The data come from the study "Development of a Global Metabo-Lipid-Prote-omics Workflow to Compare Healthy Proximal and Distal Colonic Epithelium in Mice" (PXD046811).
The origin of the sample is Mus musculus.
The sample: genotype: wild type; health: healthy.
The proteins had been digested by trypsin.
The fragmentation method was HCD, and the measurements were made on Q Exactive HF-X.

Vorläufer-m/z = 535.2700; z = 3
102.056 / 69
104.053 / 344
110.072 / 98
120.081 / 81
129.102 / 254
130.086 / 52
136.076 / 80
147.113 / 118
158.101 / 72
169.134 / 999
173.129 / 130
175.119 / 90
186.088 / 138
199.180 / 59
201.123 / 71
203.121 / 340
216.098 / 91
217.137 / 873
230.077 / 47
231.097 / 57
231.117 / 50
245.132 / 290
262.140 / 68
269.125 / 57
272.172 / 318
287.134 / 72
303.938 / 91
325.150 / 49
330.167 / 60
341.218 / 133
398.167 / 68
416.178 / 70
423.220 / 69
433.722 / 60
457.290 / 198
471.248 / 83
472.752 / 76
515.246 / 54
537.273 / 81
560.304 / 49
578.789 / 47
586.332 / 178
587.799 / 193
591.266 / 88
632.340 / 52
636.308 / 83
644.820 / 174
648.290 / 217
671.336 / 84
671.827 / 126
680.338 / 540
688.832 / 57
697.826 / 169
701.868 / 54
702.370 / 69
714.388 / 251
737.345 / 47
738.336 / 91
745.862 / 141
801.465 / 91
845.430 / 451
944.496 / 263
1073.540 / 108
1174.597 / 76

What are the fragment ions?
102.056: immonium E | 104.053: immonium M | 175.119: y1 | 186.088: internal AN | 203.121: internal VM-CO | 216.098: internal NT | 217.137: a2 | 231.097: internal TE | 231.117: internal VM | 245.132: b2 | 269.125: internal ANT-H2O | 272.172: y2 | 287.134: internal ANT | 330.167: internal TEV | 416.178: internal ANTE | 423.220: y7^2 | 457.290: y4 | 472.752: y8^2 | 537.273: y9^2 | 578.789: y10-H2O^2 | 586.332: y5 | 587.799: y10^2 | 636.308: y11-NH3^2 | 644.820: y11^2 | 671.336: y12-H2O^2 | 671.827: y12-NH3^2 | 680.338: y12^2 | 714.388: y6 | 737.345: y13-NH3^2 | 745.862: y13^2 | 845.430: y7 | 944.496: y8 | 1073.540: y9 | 1174.597: y10

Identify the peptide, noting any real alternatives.
LMANTEVMQEGKPR (almost certain)

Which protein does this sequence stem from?
Caspase-14 (Casp14, O89094), residues 227 to 240.

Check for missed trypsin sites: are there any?
No.

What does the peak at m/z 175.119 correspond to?
Identity of m/z 175.119: y1 - the last residue (R), charge 1+.

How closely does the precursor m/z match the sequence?
The mass error is +1.5 ppm, as the calculated m/z is 535.2692.